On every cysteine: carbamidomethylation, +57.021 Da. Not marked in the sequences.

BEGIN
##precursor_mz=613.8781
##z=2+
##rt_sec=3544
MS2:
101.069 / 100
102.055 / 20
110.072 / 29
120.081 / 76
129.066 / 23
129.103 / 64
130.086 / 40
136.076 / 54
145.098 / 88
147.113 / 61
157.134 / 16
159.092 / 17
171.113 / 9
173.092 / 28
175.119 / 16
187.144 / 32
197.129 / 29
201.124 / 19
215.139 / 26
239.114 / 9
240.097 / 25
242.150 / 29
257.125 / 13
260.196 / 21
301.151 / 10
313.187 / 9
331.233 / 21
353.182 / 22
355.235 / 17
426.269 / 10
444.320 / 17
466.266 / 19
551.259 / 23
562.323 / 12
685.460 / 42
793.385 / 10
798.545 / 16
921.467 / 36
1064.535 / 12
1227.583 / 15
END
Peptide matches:
- TAQQLLQLALK	secure, 99%
Calculated monoisotopic mass: 1225.7394 Da
Precursor error: +1.8 ppm
Matched intensity: 39%
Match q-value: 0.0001
From protein: Selenocysteine-specific translation elongation factor (HMPREF9195_00080, A0AA87NSS5)
Order taken from the database: T1-A2, L6-Q7
Fragment annotation:
129.103,y1-H2O
130.086,y1-NH3
145.098,a2
147.113,y1
173.092,b2
260.196,y2
301.151,b3
313.187,int(QLA)
331.233,y3
355.235,int(QLL)
426.269,int(LQLA)
444.320,y4
685.460,y6
798.545,y7

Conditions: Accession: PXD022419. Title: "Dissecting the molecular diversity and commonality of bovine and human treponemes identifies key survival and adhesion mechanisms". Conditions of this sample: material: cell pellet. Enzyme: trypsin. For these measurements the instrument was Q Exactive.